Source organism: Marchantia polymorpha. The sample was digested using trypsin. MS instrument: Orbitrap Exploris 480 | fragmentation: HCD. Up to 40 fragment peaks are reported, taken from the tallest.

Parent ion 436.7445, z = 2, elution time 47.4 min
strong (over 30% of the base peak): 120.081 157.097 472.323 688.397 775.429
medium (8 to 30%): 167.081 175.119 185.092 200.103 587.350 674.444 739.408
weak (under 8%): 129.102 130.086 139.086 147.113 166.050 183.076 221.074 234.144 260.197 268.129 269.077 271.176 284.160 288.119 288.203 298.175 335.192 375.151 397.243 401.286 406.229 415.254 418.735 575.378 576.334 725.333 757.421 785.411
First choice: PSTDALLR
Confidence: 99%
Lower-ranked matches: nothing close
Molecular formula: C37H65N11O13
Theoretical neutral mass: 871.4763 Da
Bond coverage: 7 of 7
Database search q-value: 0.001
Neutral mass: 871.474 Da
Peptide ends: one end was not made by the enzyme
Ions assigned:
775.429 y(7)+
688.397 y(6)+
472.323 y(4)+
157.097 a(2)+
175.119 y(1)+
587.350 y(5)+
185.092 b(2)+
167.081 b(2)-H2O+
757.421 y(7)-H2O+
271.176 y(2)-NH3+
288.203 y(2)+
375.151 internal STDA
288.119 internal TDA
268.129 b(3)-H2O+
401.286 y(3)+